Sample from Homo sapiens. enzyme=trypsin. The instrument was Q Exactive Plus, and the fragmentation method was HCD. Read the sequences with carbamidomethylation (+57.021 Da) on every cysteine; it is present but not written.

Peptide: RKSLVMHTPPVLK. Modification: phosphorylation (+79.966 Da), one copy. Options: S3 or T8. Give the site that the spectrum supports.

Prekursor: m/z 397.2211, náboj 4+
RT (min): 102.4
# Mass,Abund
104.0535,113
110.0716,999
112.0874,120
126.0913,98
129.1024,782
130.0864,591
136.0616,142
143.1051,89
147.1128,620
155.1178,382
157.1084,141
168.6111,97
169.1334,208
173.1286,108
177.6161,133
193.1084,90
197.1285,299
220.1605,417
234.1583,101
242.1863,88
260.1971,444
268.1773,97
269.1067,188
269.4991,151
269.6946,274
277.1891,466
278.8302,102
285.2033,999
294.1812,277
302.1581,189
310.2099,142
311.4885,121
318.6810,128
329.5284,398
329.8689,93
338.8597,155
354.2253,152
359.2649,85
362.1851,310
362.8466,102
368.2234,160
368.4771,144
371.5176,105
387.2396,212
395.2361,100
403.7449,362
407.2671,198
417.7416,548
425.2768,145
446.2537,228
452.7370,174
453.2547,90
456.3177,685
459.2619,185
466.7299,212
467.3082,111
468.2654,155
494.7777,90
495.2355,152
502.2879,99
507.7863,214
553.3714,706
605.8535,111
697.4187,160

Putting the modification on S3 matches b7+++ at 311.4885 and b7++ at 466.7299; putting it on T8 does not. The residue carrying it is S3: RKS[Phospho]LVMHTPPVLK.

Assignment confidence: 0.99
Fragment annotation: 147.1128 (y1), 260.1971 (y2), 359.2649 (y3), 456.3177 (y4), 553.3714 (y5), 277.1891 (y5++), 285.2033 (b2), 143.1051 (b2++), 466.7299 (b7++), 311.4885 (b7+++), 129.1024 (y1-H2O), 130.0864 (y1-NH3), 242.1863 (y2-H2O), 387.2396 (y7-H2O++), 502.2879 (y9-H2O++), 268.1773 (b2-NH3), 354.2253 (b3-H3PO4), 177.6161 (b3-H3PO4++), 467.3082 (b4-H3PO4), 234.1583 (b4-H3PO4++), 697.4187 (b6-H3PO4), 417.7416 (b7-H3PO4++), 468.2654 (b8-H3PO4++), 169.1334 (PV-CO internal), 197.1285 (PV internal), 269.1067 (MH internal), 294.1812 (PPV internal), 310.2099 (PVL internal), 407.2671 (PPVL internal), 104.0535 (imm. M), 110.0716 (imm. H), 112.0874 (imm. R-NH3)